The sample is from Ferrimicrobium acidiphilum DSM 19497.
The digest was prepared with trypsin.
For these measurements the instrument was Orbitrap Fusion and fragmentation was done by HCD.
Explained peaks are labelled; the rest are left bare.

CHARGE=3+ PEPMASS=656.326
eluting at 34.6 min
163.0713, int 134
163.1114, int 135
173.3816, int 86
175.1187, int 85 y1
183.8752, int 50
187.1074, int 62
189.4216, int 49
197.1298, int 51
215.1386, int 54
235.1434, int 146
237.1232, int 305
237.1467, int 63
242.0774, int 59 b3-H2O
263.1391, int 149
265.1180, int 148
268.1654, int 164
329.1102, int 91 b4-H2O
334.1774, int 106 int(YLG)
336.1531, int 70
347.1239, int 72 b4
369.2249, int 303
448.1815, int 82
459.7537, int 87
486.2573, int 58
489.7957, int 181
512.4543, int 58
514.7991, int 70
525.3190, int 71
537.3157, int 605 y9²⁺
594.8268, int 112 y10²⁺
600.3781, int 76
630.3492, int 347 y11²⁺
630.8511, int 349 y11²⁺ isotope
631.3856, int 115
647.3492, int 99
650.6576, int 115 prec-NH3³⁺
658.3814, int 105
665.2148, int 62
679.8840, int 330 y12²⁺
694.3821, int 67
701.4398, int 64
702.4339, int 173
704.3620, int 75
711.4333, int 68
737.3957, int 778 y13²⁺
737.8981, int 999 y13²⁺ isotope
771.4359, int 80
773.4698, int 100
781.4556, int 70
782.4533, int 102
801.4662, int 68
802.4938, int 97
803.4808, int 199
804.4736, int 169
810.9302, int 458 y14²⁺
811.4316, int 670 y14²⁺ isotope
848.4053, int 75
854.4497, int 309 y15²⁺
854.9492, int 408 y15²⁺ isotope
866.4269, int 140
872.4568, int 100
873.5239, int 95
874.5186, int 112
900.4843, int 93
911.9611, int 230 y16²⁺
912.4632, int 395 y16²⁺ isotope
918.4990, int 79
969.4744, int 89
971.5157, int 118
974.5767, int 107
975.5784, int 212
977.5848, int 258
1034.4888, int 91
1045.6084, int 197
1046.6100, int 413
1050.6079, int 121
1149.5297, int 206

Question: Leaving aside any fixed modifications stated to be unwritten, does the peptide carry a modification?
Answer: Nope.

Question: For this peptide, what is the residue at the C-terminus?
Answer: Arginine (R).

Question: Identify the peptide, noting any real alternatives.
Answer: GSDSFDVADIRPYLGQAR (99%)

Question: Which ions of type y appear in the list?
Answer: y1, y9, y10, y11, y12, y13, y14, y15 and y16.

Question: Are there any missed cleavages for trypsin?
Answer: Missed sites: 0.

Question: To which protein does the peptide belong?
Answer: DNA-directed DNA polymerase (FEAC_14310, A0A0D8FV29), residues 172 to 189.